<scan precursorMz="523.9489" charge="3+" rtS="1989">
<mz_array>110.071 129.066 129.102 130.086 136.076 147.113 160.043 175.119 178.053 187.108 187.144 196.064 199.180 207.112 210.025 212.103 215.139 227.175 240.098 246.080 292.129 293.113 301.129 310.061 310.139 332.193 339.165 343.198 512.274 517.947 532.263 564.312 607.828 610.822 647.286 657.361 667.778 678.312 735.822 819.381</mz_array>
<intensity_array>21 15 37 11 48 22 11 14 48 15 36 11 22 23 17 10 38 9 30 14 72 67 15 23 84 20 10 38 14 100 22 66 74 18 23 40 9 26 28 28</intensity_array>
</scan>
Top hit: QQVSPIRNLSDGQK
P(correct): 0.90
Chemical formula: C65H112N22O23
Calculated monoisotopic mass: 1568.8271 Da
Precursor mass error: -1.4 ppm
Bonds covered: 5 of 13
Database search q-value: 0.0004
Organism: Homo sapiens
Neutral mass: 1568.825 Da
Order not fixed by the main ion series: P5-D11, G12-Q13
Fragment ions: 129.102 -> y1-H2O, 130.086 -> y1-NH3, 147.113 -> y1, 240.098 -> b2-NH3, 332.193 -> y3, 339.165 -> b3-NH3, 517.947 -> prec-H2O^3, 564.312 -> y10^2, 607.828 -> y11^2, 610.822 -> b11-H2O^2, 657.361 -> y12^2

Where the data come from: Material from Homo sapiens was analysed. Recorded for this sample: strain: HEK-293T; material: cells. Proteins were proteolysed with trypsin. Note that the data were acquired on Q Exactive with HCD fragmentation.